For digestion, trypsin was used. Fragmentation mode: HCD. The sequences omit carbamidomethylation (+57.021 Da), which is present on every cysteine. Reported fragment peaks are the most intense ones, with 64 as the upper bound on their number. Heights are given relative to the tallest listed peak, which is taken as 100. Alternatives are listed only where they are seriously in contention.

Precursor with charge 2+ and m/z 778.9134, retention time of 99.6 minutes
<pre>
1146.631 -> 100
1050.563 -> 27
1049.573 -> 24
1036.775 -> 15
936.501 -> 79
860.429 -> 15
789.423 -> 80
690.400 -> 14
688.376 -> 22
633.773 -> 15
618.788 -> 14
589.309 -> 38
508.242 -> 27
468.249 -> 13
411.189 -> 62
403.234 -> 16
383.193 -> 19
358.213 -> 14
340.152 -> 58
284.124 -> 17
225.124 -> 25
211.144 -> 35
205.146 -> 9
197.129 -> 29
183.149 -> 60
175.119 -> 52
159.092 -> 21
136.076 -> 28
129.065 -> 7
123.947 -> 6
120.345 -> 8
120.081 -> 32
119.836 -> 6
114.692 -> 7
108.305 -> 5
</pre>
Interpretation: (-17.03)-QLDAPLFTVWLDR (confidence 99%)
Elemental formula: C74H109N17O20
Precursor mass error: +5.6 ppm
Matched intensity: 81%
Bonds covered: 10 of 12
Neutral mass: 1555.812 Da
Stretches of unproven order: Q1-L2, L11-D12
Annotated peaks:
175.119,y1
403.234,y3
589.309,y4
688.376,y5
789.423,y6
936.501,y7
1049.573,y8
1146.631,y9
225.124,b2
340.152,b3
411.189,b4
508.242,b5
197.129,a2
383.193,a4
183.149,internal-PL-CO
211.144,internal-PL
284.124,internal-DAP
358.213,internal-PLF
120.081,imm. F
159.092,imm. W